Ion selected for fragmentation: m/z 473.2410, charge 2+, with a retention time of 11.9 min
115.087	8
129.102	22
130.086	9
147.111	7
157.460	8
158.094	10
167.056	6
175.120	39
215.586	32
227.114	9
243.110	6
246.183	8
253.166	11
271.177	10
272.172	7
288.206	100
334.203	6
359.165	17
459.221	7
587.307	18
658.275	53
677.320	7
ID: SRDPSDLR
Conf.: fairly confident, 90%
PTMs: none | Formula: C37H64N14O15 | Share of listed intensity explained: 64% | Bonds covered: 3 of 7 | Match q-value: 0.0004 | Taxon: Mycobacterium tuberculosis | Order not shown by the fragments: S1-D3, P4-D6
Interpreted peaks:
158.09 y1-17
175.12 y1
227.11 b2-17
271.18 y2-17
288.21 y2
359.17 b3
587.31 y5
658.28 b6

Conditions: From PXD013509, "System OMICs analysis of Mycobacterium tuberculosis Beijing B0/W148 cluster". The material is from Mycobacterium tuberculosis. Recorded for this sample: material: cells; medium: Middlebrook 7H9 with OADC; extract: whole-cell lysate, in-gel trypsin digest. Peptides were generated by digestion with trypsin. Recorded on Q Exactive.